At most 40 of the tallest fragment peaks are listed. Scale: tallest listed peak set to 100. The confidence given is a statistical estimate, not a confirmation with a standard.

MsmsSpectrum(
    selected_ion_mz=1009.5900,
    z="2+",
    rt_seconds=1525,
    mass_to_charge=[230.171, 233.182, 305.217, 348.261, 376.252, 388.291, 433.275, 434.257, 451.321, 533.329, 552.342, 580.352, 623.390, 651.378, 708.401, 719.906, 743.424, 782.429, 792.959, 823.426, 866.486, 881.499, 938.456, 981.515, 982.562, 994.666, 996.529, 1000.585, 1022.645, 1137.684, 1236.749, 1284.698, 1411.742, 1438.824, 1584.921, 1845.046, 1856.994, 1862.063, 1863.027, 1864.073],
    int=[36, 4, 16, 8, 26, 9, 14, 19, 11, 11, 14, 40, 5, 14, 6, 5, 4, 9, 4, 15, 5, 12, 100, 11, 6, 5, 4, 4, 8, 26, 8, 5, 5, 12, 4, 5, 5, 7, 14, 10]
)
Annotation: 305.22 cleaved tag, 434.26 b1, 451.32 y1, 533.33 b2, 580.35 y2, 719.91 b8 2+, 743.42 y8 2+, 782.43 y4, 792.96 y9 2+, 881.50 y5, 996.53 y6, 1000.59 parent-H2O 2+, 1022.65 b4, 1137.68 b5, 1236.75 b6, 1438.82 b8, 1584.92 y9
Possible identities: {"(tmtpro)-EVGK(tmtpro)DVSDEK(tmtpro)": "almost certain"}
Modified residues: a TMTpro tag on the N-terminus, a TMTpro tag on K4 and a TMTpro tag on K10
Elemental formula: C69[13C]21H151N15[15N]6O29
Calculated mass: 2017.1513 Da
Explained intensity: 38%
Cleavages seen: 7 of 9
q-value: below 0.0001
Neutral mass: 2017.165 Da
Stretches of unproven order: G3-K4, S7-D8

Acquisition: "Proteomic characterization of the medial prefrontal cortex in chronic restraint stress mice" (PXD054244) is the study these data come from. Species: Mus musculus. Experimental condition: material: medial prefrontal cortex. The digesting enzyme was trypsin. Instrument | Orbitrap Fusion Lumos.